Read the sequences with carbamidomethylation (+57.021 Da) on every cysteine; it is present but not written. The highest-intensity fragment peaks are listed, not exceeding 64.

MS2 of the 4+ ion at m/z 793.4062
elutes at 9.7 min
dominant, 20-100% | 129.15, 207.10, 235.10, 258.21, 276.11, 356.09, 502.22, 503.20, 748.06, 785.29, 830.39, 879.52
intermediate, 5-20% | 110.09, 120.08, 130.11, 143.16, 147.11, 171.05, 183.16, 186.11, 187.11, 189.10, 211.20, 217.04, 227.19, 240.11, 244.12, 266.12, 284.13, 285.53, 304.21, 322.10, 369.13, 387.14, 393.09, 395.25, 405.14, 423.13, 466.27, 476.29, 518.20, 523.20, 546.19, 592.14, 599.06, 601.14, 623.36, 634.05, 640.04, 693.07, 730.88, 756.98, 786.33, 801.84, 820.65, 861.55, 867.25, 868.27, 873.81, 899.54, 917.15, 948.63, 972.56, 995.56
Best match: M[Oxidation]SSTIFSTGGKDPLSANHSLKPLPSVPEEK
Certainty: 99%
Alternative assignments: n/a
Formula: C138H224N36O47S
Calculated monoisotopic mass: 3169.5965 Da
Peak labels: immonium H (110.09) | y1-18 (129.15) | y1 (147.11) | a2 (207.10) | b2-18 (217.04) | b2 (235.10) | y2-18 (258.21) | y2 (276.11) | b3 (322.10) | y3-18 (387.14) | y7(2+) (393.09) | y3 (405.14) | b4 (423.13) | y4 (502.22) | y4 iso1 (503.20) | b5-18 (518.20) | y5 (601.14) | y13(2+) (730.88) | y7 (785.29) | y7 iso1 (786.33) | y24(3+) (830.39) | y16(2+) (867.25) | y9 (995.56)

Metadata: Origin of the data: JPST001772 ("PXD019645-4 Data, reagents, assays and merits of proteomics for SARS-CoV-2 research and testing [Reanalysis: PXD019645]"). Spectral libraries for DIA and PRM assays of viral proteins were also generated. The proteins had been digested by trypsin. Instrument: Orbitrap Fusion Lumos. Fragment tolerance: 0.5 m/z.